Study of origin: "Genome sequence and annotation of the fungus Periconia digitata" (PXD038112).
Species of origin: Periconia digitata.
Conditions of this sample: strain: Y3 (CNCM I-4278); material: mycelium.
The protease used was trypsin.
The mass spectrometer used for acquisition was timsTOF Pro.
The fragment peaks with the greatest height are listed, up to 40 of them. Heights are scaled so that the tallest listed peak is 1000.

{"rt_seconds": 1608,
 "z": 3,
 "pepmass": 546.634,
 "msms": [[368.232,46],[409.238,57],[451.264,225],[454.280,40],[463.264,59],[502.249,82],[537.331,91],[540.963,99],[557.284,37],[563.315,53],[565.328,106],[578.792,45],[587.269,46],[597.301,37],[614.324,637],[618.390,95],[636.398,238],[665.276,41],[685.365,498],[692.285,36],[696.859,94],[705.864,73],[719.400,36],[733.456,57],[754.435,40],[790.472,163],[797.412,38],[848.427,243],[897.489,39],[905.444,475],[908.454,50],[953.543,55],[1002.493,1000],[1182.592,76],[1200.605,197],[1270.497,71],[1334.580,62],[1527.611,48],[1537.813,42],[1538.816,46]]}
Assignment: VKPLPTPGYAYIYR
Certainty: very high, 99%
PTMs: none; Elemental formula: C80H120N18O19; Calculated mass: 1636.8977 Da; Intensity explained: 81%; Bond coverage: 9 of 13; Organism: Periconia digitata; Precursor neutral mass: 1636.880 Da
Interpreted peaks: 409.238 int. PLPT, 451.264 y3, 540.963 precursor-NH3^3+, 563.315 int. PLPTPG, 597.301 y4-NH3, 614.324 y4, 618.390 b6-H2O, 636.398 b6, 685.365 y5, 696.859 y12-H2O^2+, 705.864 y12^2+, 733.456 b7, 790.472 b8, 848.427 y6, 905.444 y7, 953.543 b9, 1002.493 y8, 1182.592 y10-H2O, 1200.605 y10, 1538.816 y13